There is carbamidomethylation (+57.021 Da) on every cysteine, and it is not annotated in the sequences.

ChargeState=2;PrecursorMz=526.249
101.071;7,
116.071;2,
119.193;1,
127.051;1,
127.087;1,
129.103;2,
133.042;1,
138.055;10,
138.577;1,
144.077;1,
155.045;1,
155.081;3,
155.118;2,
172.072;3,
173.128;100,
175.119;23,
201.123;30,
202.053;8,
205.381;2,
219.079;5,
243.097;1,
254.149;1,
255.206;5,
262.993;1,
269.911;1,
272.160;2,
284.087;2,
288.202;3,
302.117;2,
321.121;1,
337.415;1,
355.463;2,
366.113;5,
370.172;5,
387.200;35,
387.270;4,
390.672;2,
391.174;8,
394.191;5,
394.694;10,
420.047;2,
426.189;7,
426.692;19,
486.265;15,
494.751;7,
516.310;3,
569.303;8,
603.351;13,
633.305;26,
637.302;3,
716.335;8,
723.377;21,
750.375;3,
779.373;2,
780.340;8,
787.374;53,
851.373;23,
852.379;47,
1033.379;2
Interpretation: TVAM(ox)M(ox)VPDR (very strong)
Modified residues: oxidation on M4 and oxidation on M5
Molecular formula: C42H74N12O15S2
Explained intensity: 63%
Bonds covered: 6 of 8
Residues the ladder does not order: T1-V2, P7-D8
Marked peaks: a2 173.128; y1 175.119; b2 201.123; AM(ox) internal 219.079; b3-H2O 254.149; b3 272.160; AM(ox)M(ox) internal 366.113; y3-NH3 370.172; y3 387.200; y6^2+ 390.672; y7-CH4SO^2+ 394.191; y7^2+ 426.189; y4 486.265; y5-CH4SO 569.303; y5 633.305; y6-CH4SO 716.335; y6 780.340; y7-CH4SO 787.374; y7 851.373

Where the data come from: The material is from Drosophila melanogaster. Recorded for this sample: strain: w1118; material: sperm from seminal vesicles; time: 7 days old; medium: cornmeal medium. The sample was digested using trypsin. MS instrument: Q Exactive.